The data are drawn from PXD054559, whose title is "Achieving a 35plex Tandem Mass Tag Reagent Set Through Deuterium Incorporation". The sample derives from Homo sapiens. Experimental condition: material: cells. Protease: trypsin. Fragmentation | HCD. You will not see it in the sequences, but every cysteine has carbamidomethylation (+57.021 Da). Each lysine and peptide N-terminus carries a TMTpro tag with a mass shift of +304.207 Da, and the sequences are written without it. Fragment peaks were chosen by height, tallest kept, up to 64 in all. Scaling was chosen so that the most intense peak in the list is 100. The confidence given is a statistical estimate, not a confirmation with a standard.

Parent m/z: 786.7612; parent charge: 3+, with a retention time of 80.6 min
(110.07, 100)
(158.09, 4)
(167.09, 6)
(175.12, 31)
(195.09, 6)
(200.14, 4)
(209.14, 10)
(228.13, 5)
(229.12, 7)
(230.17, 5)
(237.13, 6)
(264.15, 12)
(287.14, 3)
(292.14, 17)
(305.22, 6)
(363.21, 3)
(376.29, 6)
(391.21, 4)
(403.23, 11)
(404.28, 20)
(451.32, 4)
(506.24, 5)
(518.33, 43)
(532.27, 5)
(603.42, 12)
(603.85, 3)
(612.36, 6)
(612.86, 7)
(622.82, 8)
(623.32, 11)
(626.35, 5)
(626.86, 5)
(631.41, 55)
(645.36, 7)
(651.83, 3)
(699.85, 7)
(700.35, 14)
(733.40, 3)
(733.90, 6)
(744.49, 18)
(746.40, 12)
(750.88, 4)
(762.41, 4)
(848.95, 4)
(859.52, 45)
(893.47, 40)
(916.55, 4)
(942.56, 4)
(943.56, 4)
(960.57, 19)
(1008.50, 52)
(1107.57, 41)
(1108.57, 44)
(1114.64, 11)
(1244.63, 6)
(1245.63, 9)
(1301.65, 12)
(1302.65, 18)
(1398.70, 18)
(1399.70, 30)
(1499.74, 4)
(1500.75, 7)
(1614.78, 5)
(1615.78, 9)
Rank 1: VNLIDTPGHVDFTLEVER, probability 99%
Modifications: only the fixed ones | Matched intensity: 91% | Bonds covered: 16 of 17 | Protein match: Ribosome-releasing factor 2, mitochondrial (GFM2, Q969S9) | Location: 137-154 | Protein's organism: Homo sapiens
Fragment matches: H immonium 110.07, b3 631.41, y8 1008.50, b5 859.52, y9 isotope 1108.57, b2 518.33, y9 1107.57, y7 893.47, y1 175.12, y12 isotope 1399.70, b1 404.28, b6 960.57, b4 744.49, y11 isotope 1302.65, y12 1398.70, internal PGH 292.14, y11 1301.65, y6 746.40, a3 603.42, y3 403.23, b8 1114.64, y10++ isotope 623.32, internal HV-CO 209.14, y14 isotope 1615.78, y10 isotope 1245.63, y10++ 622.82, y5 645.36, internal ID 229.12, y12++ 699.85, internal HV 237.13, internal GH 195.09, y10 1244.63, intact tag 305.22, a1 376.29, internal GH-CO 167.09, b11++ isotope 733.90, b9++ isotope 626.86, y4 532.27, y14 1614.78, internal NL 228.13, internal PGHVD 506.24, b9++ 626.35, internal NL-CO 200.14, y1-NH3 158.09, b13-NH3++ 848.95, y13 1499.74, b6-H2O isotope 943.56, internal PGHV 391.21, b6-H2O 942.56, y2-NH3 287.14, b11++ 733.40